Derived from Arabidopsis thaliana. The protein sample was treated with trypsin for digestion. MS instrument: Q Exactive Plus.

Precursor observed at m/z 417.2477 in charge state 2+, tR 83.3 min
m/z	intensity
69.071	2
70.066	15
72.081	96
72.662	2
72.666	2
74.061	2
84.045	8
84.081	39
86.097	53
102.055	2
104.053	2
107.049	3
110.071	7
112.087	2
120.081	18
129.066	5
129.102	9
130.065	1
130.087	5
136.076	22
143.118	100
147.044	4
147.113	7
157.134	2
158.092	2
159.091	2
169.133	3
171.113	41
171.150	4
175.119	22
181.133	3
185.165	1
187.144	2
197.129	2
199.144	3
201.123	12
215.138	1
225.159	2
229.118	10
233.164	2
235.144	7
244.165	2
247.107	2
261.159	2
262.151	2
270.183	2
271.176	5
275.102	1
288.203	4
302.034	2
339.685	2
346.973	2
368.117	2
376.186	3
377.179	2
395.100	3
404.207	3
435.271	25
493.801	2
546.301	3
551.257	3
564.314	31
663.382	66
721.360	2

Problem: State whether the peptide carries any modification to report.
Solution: No, none.

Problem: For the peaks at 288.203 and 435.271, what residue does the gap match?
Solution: The step is 147.068; phenylalanine (F) has residue mass 147.068 and matches it.

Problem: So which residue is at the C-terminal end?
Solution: R, arginine.

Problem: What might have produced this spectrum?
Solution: AVVEFLR (very high)

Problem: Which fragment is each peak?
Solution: 143.118: a2 | 72.081: imm. V | 663.382: y5 | 86.097: imm. L/I | 171.113: b2 | 564.314: y4 | 435.271: y3 | 175.119: y1 | 120.081: imm. F | 201.123: int. VE-CO | 229.118: int. VE | 84.045: imm. E-H2O | 271.176: y2-NH3 | 171.150: int. VV-CO | 288.203: y2 | 546.301: y4-H2O | 376.186: int. VEF | 199.144: int. VV | 233.164: int. FL-CO | 158.092: y1-NH3 | 102.055: imm. E | 270.183: b3 | 112.087: imm. R-NH3 | 261.159: int. FL